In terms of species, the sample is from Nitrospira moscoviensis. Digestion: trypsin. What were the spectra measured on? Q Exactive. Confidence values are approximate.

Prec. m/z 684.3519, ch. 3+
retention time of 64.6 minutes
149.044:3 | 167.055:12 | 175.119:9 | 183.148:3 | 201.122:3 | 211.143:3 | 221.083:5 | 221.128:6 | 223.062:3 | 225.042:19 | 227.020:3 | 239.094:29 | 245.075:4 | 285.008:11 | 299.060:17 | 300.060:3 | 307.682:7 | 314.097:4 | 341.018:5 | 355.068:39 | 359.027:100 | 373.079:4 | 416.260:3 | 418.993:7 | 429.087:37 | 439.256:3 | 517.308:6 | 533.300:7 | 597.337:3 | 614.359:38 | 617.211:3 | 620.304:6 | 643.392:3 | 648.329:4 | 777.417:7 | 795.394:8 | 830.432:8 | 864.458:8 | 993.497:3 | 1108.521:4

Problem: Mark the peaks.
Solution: 175.12 is y(1) | 416.26 is y(3) | 517.31 is y(4) | 614.36 is y(5) | 307.68 is y(5)^2+ | 777.42 is y(6) | 864.46 is y(7) | 993.50 is y(8) | 1108.52 is y(9) | 620.30 is b(6) | 830.43 is b(8) | 597.34 is y(5)-NH3 | 221.13 is a(2) | 439.26 is int. PLLD

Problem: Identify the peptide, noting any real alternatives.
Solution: TFDKGAPLLDESYPTIQR
Confidence: 99%

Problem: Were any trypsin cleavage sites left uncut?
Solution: 1, located after K4.

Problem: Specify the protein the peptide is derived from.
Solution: Iron-sulfur cluster carrier protein (NITMOv2_0339, A0A0K2G844), residues 269 to 286.

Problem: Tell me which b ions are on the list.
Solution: b6 and b8.